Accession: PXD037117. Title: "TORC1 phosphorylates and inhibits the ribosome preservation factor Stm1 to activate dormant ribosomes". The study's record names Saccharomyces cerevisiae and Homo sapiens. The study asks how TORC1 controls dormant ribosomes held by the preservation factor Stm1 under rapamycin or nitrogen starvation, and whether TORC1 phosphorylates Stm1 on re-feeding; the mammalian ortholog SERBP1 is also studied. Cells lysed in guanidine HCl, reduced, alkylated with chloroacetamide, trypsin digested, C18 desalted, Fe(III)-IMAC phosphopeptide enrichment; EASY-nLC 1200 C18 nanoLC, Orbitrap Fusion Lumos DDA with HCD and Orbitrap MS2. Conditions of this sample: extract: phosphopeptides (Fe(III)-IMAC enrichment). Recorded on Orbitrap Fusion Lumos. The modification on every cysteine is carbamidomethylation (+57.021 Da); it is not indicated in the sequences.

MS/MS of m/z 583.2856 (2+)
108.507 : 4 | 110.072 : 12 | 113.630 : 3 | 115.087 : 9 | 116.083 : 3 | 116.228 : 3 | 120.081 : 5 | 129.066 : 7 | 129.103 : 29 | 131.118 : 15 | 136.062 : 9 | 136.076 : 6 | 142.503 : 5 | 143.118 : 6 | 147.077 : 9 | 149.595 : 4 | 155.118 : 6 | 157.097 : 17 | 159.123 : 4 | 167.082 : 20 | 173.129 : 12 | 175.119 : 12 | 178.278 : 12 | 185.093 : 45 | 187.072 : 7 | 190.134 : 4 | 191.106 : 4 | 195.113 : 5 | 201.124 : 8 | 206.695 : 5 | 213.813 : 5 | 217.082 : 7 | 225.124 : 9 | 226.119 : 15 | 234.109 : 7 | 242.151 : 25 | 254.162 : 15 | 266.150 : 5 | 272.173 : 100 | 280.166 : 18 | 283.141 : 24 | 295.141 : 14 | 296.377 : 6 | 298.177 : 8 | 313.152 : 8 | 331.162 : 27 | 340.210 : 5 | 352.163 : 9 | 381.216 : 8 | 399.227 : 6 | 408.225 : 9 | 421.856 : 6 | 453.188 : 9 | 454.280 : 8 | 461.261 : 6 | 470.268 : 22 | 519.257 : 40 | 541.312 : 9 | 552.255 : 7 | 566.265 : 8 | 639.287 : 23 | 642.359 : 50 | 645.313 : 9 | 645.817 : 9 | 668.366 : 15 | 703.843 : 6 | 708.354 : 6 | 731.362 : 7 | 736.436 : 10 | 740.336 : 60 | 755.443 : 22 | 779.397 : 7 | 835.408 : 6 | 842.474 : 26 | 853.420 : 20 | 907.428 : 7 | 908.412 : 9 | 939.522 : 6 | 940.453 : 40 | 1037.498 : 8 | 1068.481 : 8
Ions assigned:
m/z 175.119: y1 +R
m/z 272.173: y2 +P
m/z 453.188: y3 +T[+79.9663]
m/z 552.255: y4 +V
m/z 639.287: y5 +S
m/z 740.336: y6 +T
m/z 853.420: y7 +I
m/z 940.453: y8 +S
m/z 1037.498: y9 +P
m/z 519.257: y9^2+
m/z 129.066: b2 +GA
m/z 226.119: b3 +P
m/z 313.152: b4 +S
m/z 254.162: y2-H2O
m/z 454.280: y4-H3PO4
m/z 541.312: y5-H3PO4
m/z 642.359: y6-H3PO4
m/z 755.443: y7-H3PO4
m/z 835.408: y7-H2O
m/z 842.474: y8-H3PO4
m/z 939.522: y9-H3PO4
m/z 470.268: y9-H3PO4^2+
m/z 295.141: b4-H2O
m/z 408.225: b5-H2O
m/z 157.097: int(PS-CO)
m/z 167.082: int(PS-H2O)
m/z 173.129: int(SI-CO)
m/z 185.093: int(PS)
m/z 201.124: int(SI)
m/z 280.166: int(PSI-H2O)
m/z 298.177: int(PSI)
m/z 399.227: int(PSIT)
Leading candidate: GAPSITSVT[+79.9663]PR (confidence 99%)
Modifications: phosphorylation on T9; Share of listed intensity explained: 61%; Cleavages seen: 9 of 10; Order not shown by the fragments: G1-A2